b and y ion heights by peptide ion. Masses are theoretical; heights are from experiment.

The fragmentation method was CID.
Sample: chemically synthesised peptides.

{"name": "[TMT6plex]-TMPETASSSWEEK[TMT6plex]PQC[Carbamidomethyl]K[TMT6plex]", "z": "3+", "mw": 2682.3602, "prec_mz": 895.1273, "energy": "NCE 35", "mzs": [331.218, 332.686, 376.276, 462.258, 536.306, 559.841, 624.363, 664.365, 688.354, 761.418, 781.924, 789.401, 825.440, 860.439, 868.956, 912.472, 947.471, 961.982, 998.514, 1034.503, 1063.035, 1074.538, 1111.562, 1118.676, 1121.535, 1154.553, 1177.082, 1247.718, 1307.614, 1376.761, 1436.656, 1562.840, 1565.699, 1649.872, 1736.904, 1823.936, 1922.957], "intensities": [120, 20, 110, 190, 90, 340, 210, 40, 190, 929, 120, 50, 100, 80, 80, 90, 200, 919, 200, 50, 60, 100, 999, 110, 60, 80, 250, 100, 20, 50, 70, 20, 90, 10, 10, 10, 10], "assignment": ["b1", "y3++", "y1", "b2", "y2", "y5++", "y6++", "y3", "b4", "y4", "y8++", "b5", "y9++", "b6", "y10++", "y11++", "b7", "b13++", "y13++", "b8", "y14++", "b15++", "y15++", "y5", "b9", "b16++", "y16++", "y6", "b10", "y7", "b11", "y8", "b12", "y9", "y10", "y11", "b13"]}

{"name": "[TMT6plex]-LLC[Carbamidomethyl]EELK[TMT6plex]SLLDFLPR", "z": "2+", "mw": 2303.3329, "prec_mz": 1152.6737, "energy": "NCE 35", "mzs": [343.254, 385.256, 456.338, 480.779, 532.324, 616.369, 647.351, 659.408, 672.902, 715.950, 716.418, 745.412, 760.435, 772.960, 780.472, 829.502, 844.993, 873.519, 874.454, 887.015, 925.008, 960.551, 981.550, 987.538, 1017.091, 1065.618, 1317.809, 1344.796, 1430.893, 1431.828, 1544.912, 1559.936, 1657.996, 1688.978, 1773.023, 1849.009, 1920.092, 1962.093], "intensities": [100, 30, 120, 70, 999, 50, 100, 40, 50, 20, 110, 130, 80, 60, 90, 90, 50, 180, 330, 480, 140, 579, 210, 190, 260, 200, 160, 200, 160, 170, 60, 100, 90, 30, 599, 100, 50, 60], "assignment": ["b1", "y3", "b2", "y8++", "y4", "b3", "y5", "y9++", "b7++", "y10++", "b8++", "b4", "y6", "b9++", "y11++", "b10++", "y12++", "y7", "b5", "b11++", "y13++", "y8", "y14++", "b6", "b13++", "b14++", "y9", "b7", "y10", "b8", "b9", "y11", "b10", "y12", "b11", "y13", "b12", "y14"]}

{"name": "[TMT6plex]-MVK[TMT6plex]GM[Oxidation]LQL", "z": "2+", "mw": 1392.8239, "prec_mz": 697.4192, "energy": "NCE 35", "mzs": [260.160, 361.211, 373.245, 437.783, 460.279, 511.301, 520.280, 567.843, 577.301, 631.872, 817.537, 874.558, 934.559, 1021.594, 1033.628, 1134.678], "intensities": [10, 90, 10, 30, 80, 100, 10, 160, 30, 999, 60, 20, 60, 20, 70, 30], "assignment": ["y2", "b1", "y3", "b4++", "b2", "b5++", "y4", "b6++", "y5", "b7++", "b3", "b4", "y6", "b5", "y7", "b6"]}

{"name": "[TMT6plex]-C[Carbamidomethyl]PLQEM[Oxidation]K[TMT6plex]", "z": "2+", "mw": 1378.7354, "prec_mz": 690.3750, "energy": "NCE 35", "mzs": [376.276, 390.201, 487.254, 495.778, 523.311, 600.338, 652.354, 728.396, 780.412, 857.439, 893.496, 990.549, 1004.474], "intensities": [131, 999, 40, 50, 161, 172, 71, 192, 91, 394, 20, 827, 50], "assignment": ["y1", "b1", "b2", "y6++", "y2", "b3", "y3", "b4", "y4", "b5", "y5", "y6", "b6"]}

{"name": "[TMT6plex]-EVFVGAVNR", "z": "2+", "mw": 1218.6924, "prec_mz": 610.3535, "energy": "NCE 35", "mzs": [175.119, 230.137, 289.162, 359.213, 388.230, 431.251, 458.281, 459.267, 516.289, 605.350, 615.357, 704.418, 761.440, 762.426, 832.477, 861.494, 931.545, 1045.588], "intensities": [120, 410, 80, 859, 70, 70, 809, 370, 569, 300, 100, 500, 500, 999, 819, 809, 480, 529], "assignment": ["y1", "y4++", "y2", "b1", "y3", "y8++", "b2", "y4", "y5", "b3", "y6", "b4", "b5", "y7", "b6", "y8", "b7", "b8"]}

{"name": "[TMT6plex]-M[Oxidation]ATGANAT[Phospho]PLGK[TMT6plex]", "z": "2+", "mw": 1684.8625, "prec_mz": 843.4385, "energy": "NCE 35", "mzs": [376.276, 377.206, 433.297, 448.243, 546.381, 549.290, 606.312, 643.434, 677.349, 791.392, 824.448, 862.429, 895.485, 1009.528, 1043.443, 1137.587, 1140.496, 1238.634, 1253.580, 1309.672, 1310.601], "intensities": [50, 30, 80, 20, 10, 20, 20, 999, 40, 50, 20, 30, 20, 30, 10, 20, 10, 20, 40, 20, 30], "assignment": ["y1", "b1", "y2", "b2", "y3", "b3", "b4", "y4", "b5", "b6", "y5", "b7", "y6", "y7", "b8", "y9", "b9", "y10", "b10", "y11", "b11"]}

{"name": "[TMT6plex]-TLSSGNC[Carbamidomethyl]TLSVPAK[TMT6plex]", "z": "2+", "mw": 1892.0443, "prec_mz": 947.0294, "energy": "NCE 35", "mzs": [331.218, 376.276, 444.302, 447.313, 531.334, 544.366, 618.366, 643.434, 675.387, 730.466, 789.430, 843.550, 949.461, 1050.509, 1104.628, 1163.593, 1218.671, 1250.625, 1275.693, 1349.693, 1362.725, 1449.757, 1517.783, 1562.841], "intensities": [40, 230, 50, 40, 70, 999, 40, 120, 20, 170, 70, 70, 10, 100, 40, 160, 20, 210, 40, 390, 50, 60, 40, 20], "assignment": ["b1", "y1", "b2", "y2", "b3", "y3", "b4", "y4", "b5", "y5", "b6", "y6", "b7", "b8", "y8", "b9", "y9", "b10", "y10", "b11", "y11", "y12", "b13", "y13"]}